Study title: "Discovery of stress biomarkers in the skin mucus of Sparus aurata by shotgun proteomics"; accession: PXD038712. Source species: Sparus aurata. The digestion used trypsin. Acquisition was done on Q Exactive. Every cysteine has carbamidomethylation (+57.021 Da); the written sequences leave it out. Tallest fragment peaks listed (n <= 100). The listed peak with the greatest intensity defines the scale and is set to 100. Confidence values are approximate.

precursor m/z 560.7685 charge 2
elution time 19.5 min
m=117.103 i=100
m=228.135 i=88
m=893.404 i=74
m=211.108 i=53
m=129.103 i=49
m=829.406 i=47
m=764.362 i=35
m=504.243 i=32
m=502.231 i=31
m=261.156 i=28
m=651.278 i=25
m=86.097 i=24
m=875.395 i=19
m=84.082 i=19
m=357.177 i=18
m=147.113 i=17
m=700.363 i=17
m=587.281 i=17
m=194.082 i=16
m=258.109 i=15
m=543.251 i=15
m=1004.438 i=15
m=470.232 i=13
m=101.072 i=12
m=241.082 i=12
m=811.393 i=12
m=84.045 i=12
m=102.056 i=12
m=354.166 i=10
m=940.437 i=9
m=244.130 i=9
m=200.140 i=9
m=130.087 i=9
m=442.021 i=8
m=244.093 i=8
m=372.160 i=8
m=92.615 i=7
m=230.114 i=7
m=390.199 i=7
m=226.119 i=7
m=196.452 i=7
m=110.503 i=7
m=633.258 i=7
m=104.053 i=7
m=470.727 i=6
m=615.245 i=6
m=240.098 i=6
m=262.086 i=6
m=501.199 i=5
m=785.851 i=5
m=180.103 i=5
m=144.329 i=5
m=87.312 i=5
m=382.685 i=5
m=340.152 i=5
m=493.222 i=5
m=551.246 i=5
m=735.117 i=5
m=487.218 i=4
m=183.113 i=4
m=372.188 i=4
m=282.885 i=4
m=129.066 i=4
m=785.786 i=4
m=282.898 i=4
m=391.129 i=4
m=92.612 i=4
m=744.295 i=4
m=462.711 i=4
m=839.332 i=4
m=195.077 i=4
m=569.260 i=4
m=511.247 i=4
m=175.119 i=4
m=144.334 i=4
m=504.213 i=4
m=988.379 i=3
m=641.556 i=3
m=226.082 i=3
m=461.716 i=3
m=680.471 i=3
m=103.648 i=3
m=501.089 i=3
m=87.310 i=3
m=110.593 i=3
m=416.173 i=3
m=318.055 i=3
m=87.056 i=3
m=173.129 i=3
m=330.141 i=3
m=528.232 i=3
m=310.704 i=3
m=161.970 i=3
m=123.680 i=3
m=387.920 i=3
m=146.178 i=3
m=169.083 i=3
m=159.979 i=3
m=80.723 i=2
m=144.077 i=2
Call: VQELM[Oxidation]NENK 99%
PTMs: oxidation on M5
Chemical formula: C45H77N13O18S
Calculated monoisotopic mass: 1119.5230 Da
Share of listed intensity explained: 65%
Backbone bonds with an ion: 7 of 8
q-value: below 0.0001
Source protein: Kinectin 1 (KTN1, A0A671USX8)
Protein positions: 624-632
Organism: Sparus aurata
Annotated peaks:
147.113	y1 +K
261.156	y2 +N
390.199	y3 +E
504.243	y4 +N
651.278	y5 +M[Oxidation]
764.362	y6 +L
382.685	y6^2
893.404	y7 +E
228.135	b2 +VQ
357.177	b3 +E
129.103	y1-H2O
130.087	y1-NH3
244.130	y2-NH3
372.188	y3-H2O
487.218	y4-NH3
587.281	y5-CH4SO
700.363	y6-CH4SO
829.406	y7-CH4SO
875.395	y7-H2O
1004.438	y8-NH3
502.231	y8-H2O^2
211.108	b2-NH3
340.152	b3-NH3
200.140	a2
226.082	internal NE-H2O
230.114	internal QE-CO
240.098	internal QE-H2O
244.093	internal NE
258.109	internal QE
262.086	internal M[Oxidation]N
391.129	internal M[Oxidation]NE
504.213	internal ELM[Oxidation]N
84.045	imm E-H2O
84.082	imm K-NH3
86.097	imm L/I
87.056	imm N
101.072	imm Q
102.056	imm E
104.053	imm M